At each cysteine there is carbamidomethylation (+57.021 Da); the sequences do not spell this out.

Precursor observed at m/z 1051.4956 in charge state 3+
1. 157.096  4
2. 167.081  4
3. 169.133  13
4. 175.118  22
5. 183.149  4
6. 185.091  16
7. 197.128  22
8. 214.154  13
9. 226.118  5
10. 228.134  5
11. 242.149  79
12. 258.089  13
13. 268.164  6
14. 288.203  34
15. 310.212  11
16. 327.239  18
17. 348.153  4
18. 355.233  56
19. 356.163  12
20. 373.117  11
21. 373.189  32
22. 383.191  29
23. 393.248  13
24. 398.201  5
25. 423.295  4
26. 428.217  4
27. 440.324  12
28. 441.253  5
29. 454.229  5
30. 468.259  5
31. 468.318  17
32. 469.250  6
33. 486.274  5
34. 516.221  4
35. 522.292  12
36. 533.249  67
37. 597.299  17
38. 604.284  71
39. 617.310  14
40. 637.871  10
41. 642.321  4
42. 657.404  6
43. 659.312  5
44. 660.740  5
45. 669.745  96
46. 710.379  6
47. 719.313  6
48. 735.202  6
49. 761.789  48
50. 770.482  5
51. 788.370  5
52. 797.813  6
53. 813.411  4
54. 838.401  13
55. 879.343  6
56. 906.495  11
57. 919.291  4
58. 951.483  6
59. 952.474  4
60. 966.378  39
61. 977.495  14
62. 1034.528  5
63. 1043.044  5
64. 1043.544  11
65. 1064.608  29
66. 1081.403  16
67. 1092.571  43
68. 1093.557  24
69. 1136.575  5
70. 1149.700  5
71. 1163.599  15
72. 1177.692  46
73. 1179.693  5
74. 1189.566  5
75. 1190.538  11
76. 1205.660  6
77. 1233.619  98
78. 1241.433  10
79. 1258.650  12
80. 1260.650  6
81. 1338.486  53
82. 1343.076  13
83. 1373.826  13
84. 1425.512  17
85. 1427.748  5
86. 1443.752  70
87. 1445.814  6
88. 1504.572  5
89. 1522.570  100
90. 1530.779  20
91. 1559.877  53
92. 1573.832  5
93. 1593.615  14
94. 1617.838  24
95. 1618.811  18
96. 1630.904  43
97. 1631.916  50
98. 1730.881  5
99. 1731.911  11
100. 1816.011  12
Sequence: GALLLPDRIDLPVADAPSPCDSCDAPCTR 99%
PTMs: only the fixed ones
Molecular formula: C131H214N38O46S3
Monoisotopic mass: 3151.4737 Da
Matched intensity: 63%
Backbone bonds with an ion: 18 of 28
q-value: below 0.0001
From protein: 4Fe-4S ferredoxin-type domain-containing protein (SPO0524, Q5LW19)
Protein positions: 119-147
Taxon: Ruegeria pomeroyi
Observed mass: 3151.465 Da
Annotated peaks: {"PS-CO internal": 157.096, "PS-H2O internal": 167.081, "PV-CO internal": 169.133, "y1+": 175.118, "PS internal": 185.091, "PV internal": 197.128, "a3+": 214.154, "b3+": 242.149, "PC internal": 258.089, "PVA internal": 268.164, "LPV internal": 310.212, "a4+": 327.239, "b4+": 355.233, "PCD internal": 373.117, "PVAD internal": 383.191, "a5+": 440.324, "PVADA internal": 454.229, "b5+": 468.318, "y4-NH3+": 516.221, "y4+": 533.249, "PDRID internal": 597.299, "y5+": 604.284, "b12++": 637.871, "y11-H2O++": 660.740, "y11++": 669.745, "PDRIDL internal": 710.379, "y6+": 719.313, "PCDSCD internal": 735.202, "y13++": 761.789, "y7+": 879.343, "y8+": 966.378, "b10+": 1064.608, "y9+": 1081.403, "a11+": 1149.700, "b11+": 1177.692, "y10+": 1241.433, "y11+": 1338.486, "y24++": 1343.076, "y12+": 1425.512, "y13-H2O+": 1504.572, "y13+": 1522.570, "b15+": 1559.877, "y14+": 1593.615, "b16+": 1630.904, "b16+ isotope": 1631.916}
Likely also present: QLMLSSPIPGQIGQSYDLR (2+, m/z 1052.04): y2+ 288.203, b3+ 373.189, b4+ 486.274, y7+ 838.401, y8+ 951.483, y10+ 1136.575, y11+ 1233.619, y13+ 1443.752, y14+ 1530.779

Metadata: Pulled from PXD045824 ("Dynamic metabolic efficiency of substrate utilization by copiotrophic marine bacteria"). The study covers Alteromonas macleodii and Ruegeria pomeroyi DSS-3. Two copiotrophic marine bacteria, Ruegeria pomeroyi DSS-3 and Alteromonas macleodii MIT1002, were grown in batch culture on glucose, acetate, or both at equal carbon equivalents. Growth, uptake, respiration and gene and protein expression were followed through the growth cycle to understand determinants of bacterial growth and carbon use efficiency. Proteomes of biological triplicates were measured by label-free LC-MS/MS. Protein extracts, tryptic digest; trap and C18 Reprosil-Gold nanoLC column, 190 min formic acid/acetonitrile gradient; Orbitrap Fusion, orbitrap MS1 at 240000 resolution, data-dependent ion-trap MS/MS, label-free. Sample conditions: strain: DSS-3; material: cells; medium: acetate. Digest: trypsin. Run on Orbitrap Fusion.